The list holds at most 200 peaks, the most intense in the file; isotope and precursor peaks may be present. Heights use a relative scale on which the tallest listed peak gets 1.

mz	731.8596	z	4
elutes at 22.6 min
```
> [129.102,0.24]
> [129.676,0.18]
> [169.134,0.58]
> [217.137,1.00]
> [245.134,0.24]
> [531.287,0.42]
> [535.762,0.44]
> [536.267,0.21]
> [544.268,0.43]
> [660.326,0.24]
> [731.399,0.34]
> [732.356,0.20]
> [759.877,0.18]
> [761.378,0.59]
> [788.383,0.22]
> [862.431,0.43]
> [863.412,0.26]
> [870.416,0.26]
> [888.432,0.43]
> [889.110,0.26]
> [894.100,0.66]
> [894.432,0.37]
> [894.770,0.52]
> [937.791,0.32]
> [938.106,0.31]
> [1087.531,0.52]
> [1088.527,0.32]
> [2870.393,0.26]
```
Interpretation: IMAETLEKN(deam)AIDKSEYPQTTELENR (likely, 70%)
Observed mass: 2923.409 Da
Identified fragments: 531.29 is y4, 660.33 is y5, 761.38 is y6, 862.43 is y7, 1087.53 is y9, 544.27 is y9^2+, 870.42 is y22^3+, 894.10 is y23^3+, 937.79 is y24^3+, 245.13 is b2, 788.38 is b7, 535.76 is y9-NH3^2+, 217.14 is a2, 536.27 is y9-NH3^2+ iso1, 894.43 is y23^3+ iso1, 894.77 is y23^3+ iso2, 1088.53 is y9 iso1

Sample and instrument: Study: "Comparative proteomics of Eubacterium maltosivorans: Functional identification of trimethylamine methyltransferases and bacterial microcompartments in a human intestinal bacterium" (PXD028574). The specimen is from Eubacterium maltosivorans. Cell pellets were sonicated, reduced (DTT), denatured (urea), alkylated (acrylamide), cleaned up by PAC on speedbeads, trypsin-digested overnight; peptides analysed by nanoLC-MS/MS on an Orbitrap Exploris 480. Conditions of this sample: material: cells; medium: basal medium with 2.5 g/L peptone and 2.5 g/L yeast extract; treatment: carnitine; dose: 20 mM; time: late exponential phase. The digestion used trypsin. Mass spectrometer: Orbitrap Exploris 480. Fragmentation method: HCD.